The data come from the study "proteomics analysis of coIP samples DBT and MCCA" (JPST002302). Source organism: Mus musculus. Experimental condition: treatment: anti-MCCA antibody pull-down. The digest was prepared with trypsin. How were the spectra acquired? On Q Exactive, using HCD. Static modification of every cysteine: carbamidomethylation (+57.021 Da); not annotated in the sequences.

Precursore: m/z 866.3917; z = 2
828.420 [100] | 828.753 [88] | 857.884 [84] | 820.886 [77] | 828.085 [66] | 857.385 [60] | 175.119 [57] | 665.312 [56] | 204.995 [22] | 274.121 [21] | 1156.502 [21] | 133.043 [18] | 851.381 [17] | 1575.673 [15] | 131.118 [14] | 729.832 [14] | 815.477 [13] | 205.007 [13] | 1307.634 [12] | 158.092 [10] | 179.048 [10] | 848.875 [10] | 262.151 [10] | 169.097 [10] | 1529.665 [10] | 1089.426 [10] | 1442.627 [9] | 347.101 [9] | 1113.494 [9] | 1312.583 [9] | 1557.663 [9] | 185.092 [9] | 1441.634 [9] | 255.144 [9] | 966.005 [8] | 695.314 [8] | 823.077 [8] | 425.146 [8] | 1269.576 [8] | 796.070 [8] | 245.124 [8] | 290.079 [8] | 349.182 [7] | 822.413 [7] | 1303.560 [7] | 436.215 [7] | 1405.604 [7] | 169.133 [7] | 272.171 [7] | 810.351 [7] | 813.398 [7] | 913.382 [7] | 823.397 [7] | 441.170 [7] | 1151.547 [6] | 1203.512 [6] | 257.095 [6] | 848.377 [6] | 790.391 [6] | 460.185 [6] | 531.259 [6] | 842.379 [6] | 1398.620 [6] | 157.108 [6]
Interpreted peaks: 857.884 [prec-NH3++] | 857.385 [prec-H2O++] | 175.119 [y1] | 274.121 [b2] | 133.043 [immonium C(cam)] | 729.832 [y14++] | 1307.634 [y13] | 158.092 [y1-NH3] | 262.151 [y2] | 1529.665 [a15] | 1442.627 [y14-NH3 M+1] | 1557.663 [b15] | 1441.634 [y14-NH3] | 695.314 [y6] | 425.146 [b3] | 245.124 [y2-NH3] | 349.182 [y3] | 436.215 [y4] | 1151.547 [y11] | 157.108 [y1-H2O]
ID: LCEGVGSVNVCVSSSR with a sodium ion in place of a proton (+21.982 Da) (unlocalised)
How sure: 90%
Measured neutral mass: 1730.769 Da